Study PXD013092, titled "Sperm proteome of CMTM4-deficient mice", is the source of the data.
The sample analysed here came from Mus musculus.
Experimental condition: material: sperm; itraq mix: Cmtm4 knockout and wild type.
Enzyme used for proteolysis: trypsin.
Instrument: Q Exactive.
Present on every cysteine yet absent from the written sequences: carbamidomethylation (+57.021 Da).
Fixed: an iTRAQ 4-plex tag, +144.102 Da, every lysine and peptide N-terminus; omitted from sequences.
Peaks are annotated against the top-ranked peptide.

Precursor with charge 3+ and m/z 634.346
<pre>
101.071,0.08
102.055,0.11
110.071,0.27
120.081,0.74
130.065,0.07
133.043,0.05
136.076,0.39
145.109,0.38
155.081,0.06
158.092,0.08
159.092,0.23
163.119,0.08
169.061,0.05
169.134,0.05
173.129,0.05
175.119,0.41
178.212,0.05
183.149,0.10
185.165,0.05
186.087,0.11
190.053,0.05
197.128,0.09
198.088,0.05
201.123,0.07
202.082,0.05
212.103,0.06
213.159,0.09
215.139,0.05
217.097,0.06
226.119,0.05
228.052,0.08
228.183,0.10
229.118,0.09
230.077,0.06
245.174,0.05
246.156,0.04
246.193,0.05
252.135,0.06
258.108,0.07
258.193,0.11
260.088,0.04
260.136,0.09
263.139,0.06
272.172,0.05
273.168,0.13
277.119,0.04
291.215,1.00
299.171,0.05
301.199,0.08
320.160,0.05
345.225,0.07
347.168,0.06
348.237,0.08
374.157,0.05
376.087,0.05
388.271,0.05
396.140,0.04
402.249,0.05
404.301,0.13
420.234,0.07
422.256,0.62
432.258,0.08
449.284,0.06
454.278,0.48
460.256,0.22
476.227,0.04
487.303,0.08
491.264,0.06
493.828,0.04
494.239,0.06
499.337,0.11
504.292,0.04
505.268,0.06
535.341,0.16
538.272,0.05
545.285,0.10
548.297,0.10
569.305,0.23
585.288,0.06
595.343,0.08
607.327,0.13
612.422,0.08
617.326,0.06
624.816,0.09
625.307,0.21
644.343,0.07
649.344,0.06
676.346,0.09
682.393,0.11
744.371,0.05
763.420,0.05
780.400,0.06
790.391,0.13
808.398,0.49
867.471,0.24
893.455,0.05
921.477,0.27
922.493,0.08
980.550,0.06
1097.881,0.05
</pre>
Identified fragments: y1 +K 291.22 | y2 +Y 454.28 | y3 +D 569.31 | y4 +L 682.39 | y6 +GQ 867.47 | y7 +I 980.55 | b1 +D 260.14 | b2 +S 347.17 | b3 +I 460.26 | b4 +F 607.33 | b6 +SN 808.40 | b7 +L 921.48 | y9-H2O^2 595.34 | b5-H2O 676.35 | b6-H2O 790.39 | a3 432.26 | a6 780.40 | int. GQ-CO 158.09 | int. SI-CO 173.13 | int. GQ 186.09 | int. SI 201.12 | int. SN 202.08 | int. LD 229.12 | int. IGQ 299.17 | imm. Q 101.07 | imm. F 120.08 | imm. Y 136.08 | intact tag 145.11
Proposed sequence: DSIFSNLIGQLDYK [very high, 99%]
Mods: only the fixed ones
Elemental formula: C81[13C]6H137N19[15N]2O26
Intensity explained: 48%
Backbone bonds with an ion: 11 of 13
Residues the ladder does not order: S5-N6, G9-Q10